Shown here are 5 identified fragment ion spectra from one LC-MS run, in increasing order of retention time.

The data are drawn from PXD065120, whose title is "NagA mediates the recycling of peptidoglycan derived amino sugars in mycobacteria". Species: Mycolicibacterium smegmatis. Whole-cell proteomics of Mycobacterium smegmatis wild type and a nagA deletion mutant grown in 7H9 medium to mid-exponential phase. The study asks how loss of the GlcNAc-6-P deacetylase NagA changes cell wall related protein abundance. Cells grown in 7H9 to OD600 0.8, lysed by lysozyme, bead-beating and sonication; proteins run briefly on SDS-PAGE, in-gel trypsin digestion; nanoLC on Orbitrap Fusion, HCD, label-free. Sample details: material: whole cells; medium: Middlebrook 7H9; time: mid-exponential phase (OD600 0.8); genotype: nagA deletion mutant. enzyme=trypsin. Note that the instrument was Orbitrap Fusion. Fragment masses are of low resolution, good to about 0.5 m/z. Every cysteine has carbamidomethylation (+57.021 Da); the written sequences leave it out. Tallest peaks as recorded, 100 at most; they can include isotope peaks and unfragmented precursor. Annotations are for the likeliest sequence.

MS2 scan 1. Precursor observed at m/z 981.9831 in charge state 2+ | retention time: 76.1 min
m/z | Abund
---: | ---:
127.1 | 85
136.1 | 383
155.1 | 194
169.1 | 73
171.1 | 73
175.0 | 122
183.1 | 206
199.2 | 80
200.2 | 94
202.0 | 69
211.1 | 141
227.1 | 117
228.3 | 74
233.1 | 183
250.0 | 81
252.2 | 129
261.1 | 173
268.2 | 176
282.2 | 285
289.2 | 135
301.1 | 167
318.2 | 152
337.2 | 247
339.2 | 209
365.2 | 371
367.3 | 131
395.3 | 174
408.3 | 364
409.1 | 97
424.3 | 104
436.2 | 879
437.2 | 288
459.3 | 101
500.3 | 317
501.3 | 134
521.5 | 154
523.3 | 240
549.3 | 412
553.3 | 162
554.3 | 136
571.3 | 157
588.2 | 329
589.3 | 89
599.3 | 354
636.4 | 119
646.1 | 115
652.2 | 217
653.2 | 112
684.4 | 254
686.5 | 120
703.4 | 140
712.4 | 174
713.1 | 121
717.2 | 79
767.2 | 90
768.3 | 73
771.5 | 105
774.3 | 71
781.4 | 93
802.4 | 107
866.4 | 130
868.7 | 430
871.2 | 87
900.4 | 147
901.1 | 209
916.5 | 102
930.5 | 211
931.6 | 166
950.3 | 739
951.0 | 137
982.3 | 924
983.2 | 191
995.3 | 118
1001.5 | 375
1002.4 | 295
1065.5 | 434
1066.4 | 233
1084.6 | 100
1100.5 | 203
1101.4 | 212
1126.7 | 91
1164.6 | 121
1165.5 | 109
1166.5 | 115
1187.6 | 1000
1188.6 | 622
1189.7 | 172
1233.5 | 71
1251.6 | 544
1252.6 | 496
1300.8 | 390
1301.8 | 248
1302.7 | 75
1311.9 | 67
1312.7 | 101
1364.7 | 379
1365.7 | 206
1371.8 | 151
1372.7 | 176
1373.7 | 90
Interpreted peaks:
| m/z | ion |
|---|---|
| 175.0 | y1 |
| 233.1 | a2 |
| 261.1 | b2 |
| 289.2 | y3 |
| 318.2 | b3 |
| 500.3 | a5 |
| 523.3 | y5 |
| 571.3 | a6 |
| 599.3 | b6 |
| 652.2 | y6 |
| 653.2 | y6 isotope |
| 684.4 | a7 |
| 712.4 | b7 |
| 767.2 | y7 |
| 771.5 | a8 |
| 781.4 | b8-H2O |
| 866.4 | y8 |
| 900.4 | y18^2 |
| 1065.5 | y10 |
| 1066.4 | y10 isotope |
| 1164.6 | y11 |
| 1165.5 | y11 isotope |
| 1233.5 | y12-H2O |
| 1251.6 | y12 |
| 1252.6 | y12 isotope |
| 1311.9 | b13 |
| 1364.7 | y13 |
| 1365.7 | y13 isotope |
Leading candidate: YPGPLAISVAQVDEM(ox)SGGR
How sure: 0.99
Backbone bonds with an ion: 13 of 18

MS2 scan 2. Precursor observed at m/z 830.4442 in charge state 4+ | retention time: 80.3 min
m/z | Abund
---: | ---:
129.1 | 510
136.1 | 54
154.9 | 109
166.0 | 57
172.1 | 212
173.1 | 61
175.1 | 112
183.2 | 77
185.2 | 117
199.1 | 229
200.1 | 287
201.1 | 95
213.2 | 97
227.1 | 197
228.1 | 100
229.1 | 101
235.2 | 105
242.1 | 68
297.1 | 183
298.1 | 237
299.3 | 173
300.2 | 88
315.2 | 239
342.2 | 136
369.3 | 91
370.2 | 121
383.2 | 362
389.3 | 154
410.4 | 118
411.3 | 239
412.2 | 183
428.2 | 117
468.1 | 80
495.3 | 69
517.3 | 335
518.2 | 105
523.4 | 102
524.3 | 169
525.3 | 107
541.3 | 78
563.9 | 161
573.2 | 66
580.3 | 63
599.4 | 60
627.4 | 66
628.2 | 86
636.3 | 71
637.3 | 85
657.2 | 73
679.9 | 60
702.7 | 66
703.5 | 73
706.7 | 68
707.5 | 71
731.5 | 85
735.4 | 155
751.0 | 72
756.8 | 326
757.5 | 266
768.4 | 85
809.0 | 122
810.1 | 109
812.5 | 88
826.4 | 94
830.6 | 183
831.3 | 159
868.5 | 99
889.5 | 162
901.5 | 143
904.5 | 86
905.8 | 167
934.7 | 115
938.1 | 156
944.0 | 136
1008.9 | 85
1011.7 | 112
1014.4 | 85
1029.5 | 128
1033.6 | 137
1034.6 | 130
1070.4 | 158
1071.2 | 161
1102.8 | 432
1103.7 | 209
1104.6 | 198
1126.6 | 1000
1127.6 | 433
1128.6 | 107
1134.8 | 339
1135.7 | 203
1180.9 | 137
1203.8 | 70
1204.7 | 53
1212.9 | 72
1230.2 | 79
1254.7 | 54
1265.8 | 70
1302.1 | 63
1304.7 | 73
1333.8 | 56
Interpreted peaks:
| m/z | ion |
|---|---|
| 172.1 | a2 |
| 175.1 | y1 |
| 183.2 | b2-NH3 |
| 200.1 | b2 |
| 297.1 | b3-H2O |
| 298.1 | b3-NH3 |
| 315.2 | b3 |
| 411.3 | b4-NH3 |
| 428.2 | b4 |
| 517.3 | y5 |
| 518.2 | y5 isotope |
| 523.4 | b5-H2O |
| 524.3 | b5-NH3 |
| 541.3 | b5 |
| 563.9 | y12^2 |
| 636.3 | b6-H2O |
| 637.3 | b6-NH3 |
| 707.5 | b7-H2O |
| 731.5 | y7 |
| 756.8 | y22^3 |
| 812.5 | y8-H2O |
| 889.5 | y27^3 |
| 901.5 | y9 |
| 934.7 | b10-H2O |
| 944.0 | y19^2 |
| 1029.5 | y11 |
| 1126.6 | y12 |
| 1127.6 | y12 isotope |
| 1134.8 | y22^2 |
| 1203.8 | y24-H2O^2 |
| 1212.9 | y24^2 |
| 1254.7 | y13 |
Leading candidate: QADIIIAAVGVPHM(ox)VTADM(ox)VKPGAAVVDVGVSR
How sure: 0.99
Backbone bonds with an ion: 15 of 32

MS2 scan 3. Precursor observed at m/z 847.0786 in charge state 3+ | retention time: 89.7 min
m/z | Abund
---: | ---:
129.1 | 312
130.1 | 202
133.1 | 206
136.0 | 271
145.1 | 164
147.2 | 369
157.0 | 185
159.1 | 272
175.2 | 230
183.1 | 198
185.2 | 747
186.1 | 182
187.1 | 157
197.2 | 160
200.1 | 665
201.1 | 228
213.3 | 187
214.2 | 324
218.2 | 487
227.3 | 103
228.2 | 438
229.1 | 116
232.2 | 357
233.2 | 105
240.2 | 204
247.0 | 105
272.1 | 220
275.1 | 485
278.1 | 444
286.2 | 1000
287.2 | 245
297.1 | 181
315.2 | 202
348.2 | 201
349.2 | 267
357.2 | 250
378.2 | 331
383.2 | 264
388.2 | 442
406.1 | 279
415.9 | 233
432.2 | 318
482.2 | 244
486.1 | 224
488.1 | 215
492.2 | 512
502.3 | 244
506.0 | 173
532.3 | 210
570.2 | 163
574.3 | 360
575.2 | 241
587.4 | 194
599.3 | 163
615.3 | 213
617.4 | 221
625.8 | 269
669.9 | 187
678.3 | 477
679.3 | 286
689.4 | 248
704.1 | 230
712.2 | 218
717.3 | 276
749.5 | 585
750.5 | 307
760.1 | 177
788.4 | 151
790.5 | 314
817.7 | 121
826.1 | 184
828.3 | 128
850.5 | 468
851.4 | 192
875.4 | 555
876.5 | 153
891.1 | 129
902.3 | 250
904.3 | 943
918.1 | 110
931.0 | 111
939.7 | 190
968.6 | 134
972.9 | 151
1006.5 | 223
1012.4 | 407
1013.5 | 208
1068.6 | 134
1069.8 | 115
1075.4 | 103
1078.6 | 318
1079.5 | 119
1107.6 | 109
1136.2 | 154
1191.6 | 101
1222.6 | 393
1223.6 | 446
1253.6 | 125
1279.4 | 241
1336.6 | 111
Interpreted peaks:
| m/z | ion |
|---|---|
| 129.1 | y1-H2O |
| 136.0 | imm(Y) |
| 145.1 | a2 |
| 147.2 | y1 |
| 159.1 | imm(W) |
| 200.1 | y2-H2O |
| 218.2 | y2 |
| 286.2 | b3 |
| 482.2 | b5-NH3 |
| 574.3 | y5 |
| 689.4 | y6 |
| 790.5 | y14^2 |
| 826.1 | y15^2 |
| 875.4 | y7 or y16^2 |
| 904.3 | y17^2 |
| 939.7 | y18^2 |
| 1012.4 | y8 |
| 1013.5 | y8 isotope |
| 1107.6 | y9-H2O |
| 1222.6 | y10 |
| 1336.6 | y11 |
Leading candidate: GDLVNYAGVAGDANPLHWDENIAK
How sure: 0.99
Backbone bonds with an ion: 12 of 23

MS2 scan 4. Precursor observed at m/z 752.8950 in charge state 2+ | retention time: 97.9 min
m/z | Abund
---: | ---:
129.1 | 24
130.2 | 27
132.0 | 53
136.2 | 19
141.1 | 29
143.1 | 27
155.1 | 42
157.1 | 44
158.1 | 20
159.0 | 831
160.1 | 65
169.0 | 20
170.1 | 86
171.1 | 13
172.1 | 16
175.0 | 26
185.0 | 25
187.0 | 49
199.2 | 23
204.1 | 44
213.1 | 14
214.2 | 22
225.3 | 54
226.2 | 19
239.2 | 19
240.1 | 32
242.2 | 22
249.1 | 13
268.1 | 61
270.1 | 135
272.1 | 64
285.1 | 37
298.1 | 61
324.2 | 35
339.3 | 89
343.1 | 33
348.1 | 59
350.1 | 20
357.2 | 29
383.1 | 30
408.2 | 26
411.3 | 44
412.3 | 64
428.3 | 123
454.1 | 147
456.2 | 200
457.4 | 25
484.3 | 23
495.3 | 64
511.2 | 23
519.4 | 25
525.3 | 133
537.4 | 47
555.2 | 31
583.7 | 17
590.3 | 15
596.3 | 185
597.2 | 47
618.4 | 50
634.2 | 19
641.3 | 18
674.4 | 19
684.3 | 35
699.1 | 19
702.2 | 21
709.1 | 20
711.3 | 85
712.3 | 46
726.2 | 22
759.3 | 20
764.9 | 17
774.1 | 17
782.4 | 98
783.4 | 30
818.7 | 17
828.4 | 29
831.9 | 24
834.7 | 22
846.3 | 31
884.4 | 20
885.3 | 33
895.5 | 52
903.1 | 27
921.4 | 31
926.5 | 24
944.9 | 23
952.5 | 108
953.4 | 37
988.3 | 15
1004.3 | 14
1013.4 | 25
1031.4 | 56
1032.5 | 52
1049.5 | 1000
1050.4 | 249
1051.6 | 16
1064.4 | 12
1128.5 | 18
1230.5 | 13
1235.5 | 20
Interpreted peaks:
| m/z | ion |
|---|---|
| 157.1 | b2 |
| 159.0 | imm(W) |
| 187.0 | y2-NH3 |
| 204.1 | y2 |
| 242.2 | a3 |
| 270.1 | b3 |
| 348.1 | y4 |
| 428.3 | a4 |
| 456.2 | b4 |
| 495.3 | y5 |
| 525.3 | a5 or y11^2 |
| 596.3 | y6 |
| 597.2 | y6 isotope |
| 711.3 | y7 |
| 712.3 | y7 isotope |
| 782.4 | y8 |
| 783.4 | y8 isotope |
| 895.5 | y9 |
| 952.5 | y10 |
| 953.4 | y10 isotope |
| 1031.4 | y11-H2O |
| 1049.5 | y11 |
| 1050.4 | y11 isotope |
Leading candidate: VGLWPGLADTFGSGK
How sure: 0.99
Backbone bonds with an ion: 11 of 14

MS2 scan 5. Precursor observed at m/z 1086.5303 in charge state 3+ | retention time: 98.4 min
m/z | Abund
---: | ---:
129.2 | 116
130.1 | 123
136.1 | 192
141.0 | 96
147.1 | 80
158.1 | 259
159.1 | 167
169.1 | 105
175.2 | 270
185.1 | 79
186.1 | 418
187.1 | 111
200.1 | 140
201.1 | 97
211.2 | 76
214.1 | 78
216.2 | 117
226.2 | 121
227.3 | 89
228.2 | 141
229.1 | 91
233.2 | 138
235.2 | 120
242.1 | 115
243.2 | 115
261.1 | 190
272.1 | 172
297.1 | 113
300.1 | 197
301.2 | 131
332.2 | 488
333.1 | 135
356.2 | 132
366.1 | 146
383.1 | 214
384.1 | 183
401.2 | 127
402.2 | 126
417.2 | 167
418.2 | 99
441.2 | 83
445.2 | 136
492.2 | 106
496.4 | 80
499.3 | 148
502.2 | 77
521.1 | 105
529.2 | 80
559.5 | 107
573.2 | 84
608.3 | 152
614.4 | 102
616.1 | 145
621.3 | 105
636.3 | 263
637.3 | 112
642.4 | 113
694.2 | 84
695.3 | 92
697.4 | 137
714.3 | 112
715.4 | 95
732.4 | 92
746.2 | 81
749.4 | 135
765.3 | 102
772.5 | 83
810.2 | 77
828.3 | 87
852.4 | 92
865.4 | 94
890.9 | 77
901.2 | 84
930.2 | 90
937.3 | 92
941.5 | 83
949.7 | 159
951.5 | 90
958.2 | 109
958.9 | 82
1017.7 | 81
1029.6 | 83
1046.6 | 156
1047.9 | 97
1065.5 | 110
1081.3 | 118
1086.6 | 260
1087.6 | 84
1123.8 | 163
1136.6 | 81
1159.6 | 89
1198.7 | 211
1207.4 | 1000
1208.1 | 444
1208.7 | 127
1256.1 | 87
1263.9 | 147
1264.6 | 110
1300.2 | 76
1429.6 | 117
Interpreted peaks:
| m/z | ion |
|---|---|
| 136.1 | imm(Y) |
| 158.1 | a2 or y1-NH3 |
| 169.1 | b2-NH3 |
| 175.2 | y1 |
| 186.1 | b2 |
| 300.1 | b4 |
| 383.1 | b5-H2O or y6^2 |
| 401.2 | b5 |
| 642.4 | y10^2 |
| 694.2 | y5 |
| 714.3 | b8-H2O |
| 732.4 | b8 |
| 765.3 | y6 |
| 951.5 | y7 |
| 958.2 | y17^2 |
| 1065.5 | y8 |
| 1136.6 | y9 |
| 1207.4 | y23^2 |
| 1263.9 | y24^2 |
Leading candidate: NAGGTPYAIPAGASDHPLGGLGFANWAYEVQR
How sure: 0.99
Backbone bonds with an ion: 13 of 31